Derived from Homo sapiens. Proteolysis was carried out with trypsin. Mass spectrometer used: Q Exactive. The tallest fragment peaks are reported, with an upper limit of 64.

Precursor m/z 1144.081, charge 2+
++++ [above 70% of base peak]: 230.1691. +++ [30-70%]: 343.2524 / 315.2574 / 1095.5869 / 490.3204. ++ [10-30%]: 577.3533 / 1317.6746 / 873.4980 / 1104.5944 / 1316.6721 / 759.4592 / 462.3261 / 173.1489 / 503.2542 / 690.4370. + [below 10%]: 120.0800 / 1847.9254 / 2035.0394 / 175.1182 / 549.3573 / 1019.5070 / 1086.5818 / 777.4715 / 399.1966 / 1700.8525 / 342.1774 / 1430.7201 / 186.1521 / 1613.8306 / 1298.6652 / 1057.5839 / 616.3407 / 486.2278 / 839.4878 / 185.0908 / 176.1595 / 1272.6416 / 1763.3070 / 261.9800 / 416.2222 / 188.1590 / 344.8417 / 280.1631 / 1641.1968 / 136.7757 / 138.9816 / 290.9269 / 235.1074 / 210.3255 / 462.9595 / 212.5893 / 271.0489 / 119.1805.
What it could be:
1. (+229.16)-LFSLS(+79.97)NPSLSTTNLSGPSR - 98%
PTMs: a TMT 6/10/11-plex tag on the N-terminus and phosphorylation on S5
Elemental formula: C93[13C]4H161N25[15N]O35P
Calculated monoisotopic mass: 2286.1460 Da
Source protein: CREB-regulated transcription coactivator 3 (CRTC3, Q6UUV7)
Taxon: Homo sapiens
Residues the ladder does not order: P7-L9, S10-N13, G16-S18
Fragment assignments: imm(F) 120.0800; y1 175.1182; int. PS 185.0908; intact tag 230.1691; int. FS 235.1074; a1 315.2574; y3-NH3 342.1774; b1 343.2524; y4-NH3 399.1966; y4 416.2222; a2 462.3261; y5-NH3 486.2278; b2 490.3204; y5 503.2542; a3 549.3573; b3 577.3533; y6 616.3407; b4 690.4370; b5-H3PO4 759.4592; b6-H3PO4 873.4980; y10 1019.5070; b8-H3PO4 1057.5839; y13-H2O 1298.6652; y13 1316.6721; y13 M+1 1317.6746; y14 1430.7201